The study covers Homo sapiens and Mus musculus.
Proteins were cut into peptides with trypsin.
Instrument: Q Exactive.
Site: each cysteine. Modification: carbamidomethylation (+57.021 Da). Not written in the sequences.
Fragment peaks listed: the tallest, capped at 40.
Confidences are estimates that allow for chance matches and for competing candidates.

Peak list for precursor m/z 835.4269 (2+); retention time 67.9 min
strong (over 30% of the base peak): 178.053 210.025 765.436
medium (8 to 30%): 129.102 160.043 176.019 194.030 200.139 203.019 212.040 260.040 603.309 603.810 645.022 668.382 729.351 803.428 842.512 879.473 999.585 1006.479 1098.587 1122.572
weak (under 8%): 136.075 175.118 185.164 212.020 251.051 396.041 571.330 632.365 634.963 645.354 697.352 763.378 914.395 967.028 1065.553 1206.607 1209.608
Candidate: VLTM[+15.9949]SGWNPPPGNRK, 99%
Modifications: oxidation on M4 | Elemental formula: C73H116N22O21S | Theoretical neutral mass: 1668.8406 Da | Precursor mass error: -0.8 ppm | Intensity explained: 32% | Backbone bonds with an ion: 8 of 14 | Observed mass: 1668.839 Da | Order not fixed by the main ion series: V1-L2, T3-M4, P11-K15
Explained peaks:
y1-H2O 129.10
a2 185.16
y5 571.33
y6 668.38
y13-CH4SO^2 697.35
y13^2 729.35
y7 765.44
p-CH4SO^2 803.43
y8 879.47
y9 1065.55
y10 1122.57
y11 1209.61